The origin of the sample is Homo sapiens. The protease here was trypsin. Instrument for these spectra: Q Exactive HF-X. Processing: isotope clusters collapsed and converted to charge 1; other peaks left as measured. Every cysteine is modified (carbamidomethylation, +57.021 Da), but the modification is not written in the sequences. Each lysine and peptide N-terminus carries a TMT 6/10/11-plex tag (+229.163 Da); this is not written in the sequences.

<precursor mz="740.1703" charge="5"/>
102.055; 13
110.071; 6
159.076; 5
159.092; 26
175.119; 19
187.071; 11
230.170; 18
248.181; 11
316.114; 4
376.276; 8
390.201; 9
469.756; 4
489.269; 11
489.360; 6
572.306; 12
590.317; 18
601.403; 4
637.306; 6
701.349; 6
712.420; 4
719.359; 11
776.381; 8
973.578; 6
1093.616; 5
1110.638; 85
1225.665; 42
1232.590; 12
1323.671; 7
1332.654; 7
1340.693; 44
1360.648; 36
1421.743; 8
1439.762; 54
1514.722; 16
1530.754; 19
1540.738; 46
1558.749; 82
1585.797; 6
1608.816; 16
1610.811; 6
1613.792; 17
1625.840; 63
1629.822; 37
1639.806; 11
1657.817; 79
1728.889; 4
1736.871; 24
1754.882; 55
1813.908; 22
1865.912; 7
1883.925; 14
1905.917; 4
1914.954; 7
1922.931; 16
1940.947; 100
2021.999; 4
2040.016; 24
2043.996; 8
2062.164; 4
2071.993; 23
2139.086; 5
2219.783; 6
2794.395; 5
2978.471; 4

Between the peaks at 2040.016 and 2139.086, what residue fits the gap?
The spacing comes out at 99.070. That corresponds to valine (V), residue mass 99.068.

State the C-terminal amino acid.
Arginine, R.

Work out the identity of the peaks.
  175.119 y_1+ +R
  601.403 y_5+
  973.578 y_8+ +SRE
  1110.638 y_9+ +H
  1225.665 y_10+ +D
  1340.693 y_11+ +D
  1439.762 y_12+ +V
  1625.840 y_13+ +W
  1754.882 y_14+ +E
  1883.925 y_15+ +E
  1940.947 y_16+ +G
  2040.016 y_17+ +V
  2139.086 y_18+ +V
  2978.471 y_26+
  390.201 b_1+ +C
  489.269 b_2+ +V
  590.317 b_3+ +T
  719.359 b_4+ +E
  776.381 b_5+ +G
  1232.590 b_9+
  1360.648 b_10+ +Q
  1558.749 b_12+ +PT
  1657.817 b_13+ +V
  1813.908 b_15+ +VG
  2071.993 b_17+ +EE
  1093.616 y_9-NH3+
  1323.671 y_11-NH3+
  1421.743 y_12-H2O+
  1608.816 y_13-NH3+
  1736.871 y_14-H2O+
  1865.912 y_15-H2O+
  1922.931 y_16-H2O+
  2021.999 y_17-H2O+
  572.306 b_3-H2O+
  701.349 b_4-H2O+
  1540.738 b_12-H2O+
  1639.806 b_13-H2O+
  1332.654 a_10+
  1530.754 a_12+
  1629.822 a_13+
  2043.996 a_17+
  159.076 int EG-CO
  187.071 int EG
  316.114 int GEE
  102.055 immonium E
  110.071 immonium H
  159.092 immonium W
  230.170 tag ion

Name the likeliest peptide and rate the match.
1) CVTEGQGDRQPTVVGEEWVDDHSRETVILR [secure, 99%]

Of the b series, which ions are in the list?
b1, b2, b3, b4, b5, b9, b10, b12, b13, b15 and b17.

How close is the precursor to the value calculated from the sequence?
We calculate m/z 740.1706, so the error is -0.4 ppm.

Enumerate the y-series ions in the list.
y1, y5, y8, y9, y10, y11, y12, y13, y14, y15, y16, y17, y18 and y26.

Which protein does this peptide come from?
Cornulin (CRNN, Q9UBG3), residues 425 to 454.